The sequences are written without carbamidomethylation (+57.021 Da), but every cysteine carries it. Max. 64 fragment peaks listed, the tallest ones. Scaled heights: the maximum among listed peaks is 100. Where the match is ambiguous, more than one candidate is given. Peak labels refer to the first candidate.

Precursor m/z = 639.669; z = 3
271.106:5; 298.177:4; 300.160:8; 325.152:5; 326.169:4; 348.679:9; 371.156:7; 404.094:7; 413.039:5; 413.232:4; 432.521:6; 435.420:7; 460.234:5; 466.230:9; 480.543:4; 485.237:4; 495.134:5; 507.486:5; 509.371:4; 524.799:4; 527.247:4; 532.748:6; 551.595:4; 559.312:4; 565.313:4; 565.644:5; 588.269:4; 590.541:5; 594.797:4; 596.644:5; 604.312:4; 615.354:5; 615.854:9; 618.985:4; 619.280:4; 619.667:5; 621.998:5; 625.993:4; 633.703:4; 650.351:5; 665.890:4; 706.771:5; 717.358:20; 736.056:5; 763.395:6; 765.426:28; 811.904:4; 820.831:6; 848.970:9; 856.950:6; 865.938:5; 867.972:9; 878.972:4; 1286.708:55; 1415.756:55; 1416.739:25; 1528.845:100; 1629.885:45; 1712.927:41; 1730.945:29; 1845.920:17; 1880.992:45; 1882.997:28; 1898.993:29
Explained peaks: 371.156 = b4-H2O+, 615.354 = y12++, 717.358 = y7+, 856.950 = y17-H2O++, 1286.708 = y13+, 1415.756 = y14+, 1528.845 = y15+, 1629.885 = y16+, 1712.927 = y17-H2O+, 1730.945 = y17+
Best hit: ADTTLEGLASLKPVMGEGK
Posterior probability: 90%
Modifications: none; Formula: C82H141N21O29S; Matched intensity: 46%; Cleavages seen: 7 of 18; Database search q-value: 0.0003; Residues whose order the peaks leave open: A1-D2, L8-K12, P13-K19

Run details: In terms of species, the sample is from Caulobacter vibrioides NA1000. Experimental condition: strain: NA1000; medium: PYE. The proteins had been digested by trypsin. The mass spectrometer was timsTOF Pro.